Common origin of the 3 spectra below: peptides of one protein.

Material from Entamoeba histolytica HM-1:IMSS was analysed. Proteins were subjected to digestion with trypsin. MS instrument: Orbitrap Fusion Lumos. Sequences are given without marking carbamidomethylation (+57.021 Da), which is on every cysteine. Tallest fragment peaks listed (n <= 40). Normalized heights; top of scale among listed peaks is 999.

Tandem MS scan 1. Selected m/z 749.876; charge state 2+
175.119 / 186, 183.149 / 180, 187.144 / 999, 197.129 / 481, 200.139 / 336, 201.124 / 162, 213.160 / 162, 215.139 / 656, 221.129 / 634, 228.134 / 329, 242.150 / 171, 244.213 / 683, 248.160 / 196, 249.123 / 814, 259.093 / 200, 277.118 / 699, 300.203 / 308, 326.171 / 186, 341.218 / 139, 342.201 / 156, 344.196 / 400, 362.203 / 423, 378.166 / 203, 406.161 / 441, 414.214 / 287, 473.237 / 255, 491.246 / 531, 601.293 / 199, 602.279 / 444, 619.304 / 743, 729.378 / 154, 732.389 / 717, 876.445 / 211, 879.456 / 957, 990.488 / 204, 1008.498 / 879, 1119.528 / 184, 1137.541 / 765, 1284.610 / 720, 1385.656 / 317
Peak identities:
248.160  y2 +TK
619.304  y5 +QEN
732.389  y6 +I
879.456  y7 +F
1284.610  y10 +FEE
1385.656  y11 +T
215.139  b2 +IT
362.203  b3 +F
491.246  b4 +E
1008.498  b8
1137.541  b9 +E
601.293  y5-H2O
197.129  b2-H2O
344.196  b3-H2O
473.237  b4-H2O
602.279  b5-H2O
990.488  b8-H2O
1119.528  b9-H2O
187.144  a2
221.129  int(TF-CO)
242.150  int(IQ)
249.123  int(TF)
259.093  int(EE)
277.118  int(FE)
378.166  int(TFE)
406.161  int(FEE)
Peptide matches: {"ITFEEFIQENTK": "99%"}

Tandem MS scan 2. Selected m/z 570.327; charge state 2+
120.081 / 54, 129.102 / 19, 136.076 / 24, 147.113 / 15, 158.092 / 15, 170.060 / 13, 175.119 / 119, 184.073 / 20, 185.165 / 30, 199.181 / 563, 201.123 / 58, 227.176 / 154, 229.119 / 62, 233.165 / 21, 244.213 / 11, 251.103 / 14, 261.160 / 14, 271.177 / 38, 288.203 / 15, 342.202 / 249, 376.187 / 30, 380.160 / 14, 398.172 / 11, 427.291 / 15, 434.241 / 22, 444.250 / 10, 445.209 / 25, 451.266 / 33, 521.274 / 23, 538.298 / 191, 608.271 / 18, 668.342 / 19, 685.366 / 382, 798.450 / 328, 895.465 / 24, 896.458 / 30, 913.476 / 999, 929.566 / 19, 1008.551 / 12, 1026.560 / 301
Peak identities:
175.119  y1 +R
288.203  y2 +I
451.266  y3 +Y
538.298  y4 +S
685.366  y5 +F
798.450  y6 +L
913.476  y7 +D
1026.560  y8 +L
227.176  b2 +IL
342.202  b3 +D
158.092  y1-NH3
271.177  y2-NH3
434.241  y3-NH3
521.274  y4-NH3
668.342  y5-NH3
895.465  y7-H2O
896.458  y7-NH3
1008.551  y8-H2O
199.181  a2
201.123  int(LD-CO)
229.119  int(LD)
233.165  int(LF-CO)
251.103  int(SY)
261.160  int(LF)
376.187  int(DLF)
380.160  int(FSY-H2O)
398.172  int(FSY)
120.081  imm F
136.076  imm Y
Peptide matches: {"ILDLFSYIR": "99%"}

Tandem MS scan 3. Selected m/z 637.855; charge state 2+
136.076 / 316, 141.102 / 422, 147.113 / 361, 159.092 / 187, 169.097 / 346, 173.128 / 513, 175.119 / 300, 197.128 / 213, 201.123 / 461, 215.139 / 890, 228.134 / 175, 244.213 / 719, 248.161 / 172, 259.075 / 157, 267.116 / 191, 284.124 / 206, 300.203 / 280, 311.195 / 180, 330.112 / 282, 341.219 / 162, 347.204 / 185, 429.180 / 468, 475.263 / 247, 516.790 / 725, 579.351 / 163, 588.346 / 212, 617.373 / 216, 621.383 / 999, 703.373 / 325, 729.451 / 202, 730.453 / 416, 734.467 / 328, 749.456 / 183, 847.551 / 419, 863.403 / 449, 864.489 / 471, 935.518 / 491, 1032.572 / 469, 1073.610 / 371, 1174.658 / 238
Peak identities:
147.113  y1 +K
248.161  y2 +T
579.351  y5 +ALF
749.456  y7 +GL
864.489  y8 +D
935.518  y9 +A
1032.572  y10 +P
516.790  y10++
215.139  a2
284.124  int(PAD)
Peptide matches: {"EIPADGLALFTK": "99%"}

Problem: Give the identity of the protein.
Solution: Protein SEY1 homolog 1 (EHI_012280, C4LTM1).

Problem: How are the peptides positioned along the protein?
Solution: ITFEEFIQENTK (107-118), EIPADGLALFTK (343-354), ILDLFSYIR (686-694).

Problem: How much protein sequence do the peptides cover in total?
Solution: Residues covered: 33; residues in the protein: 959; coverage: 3%.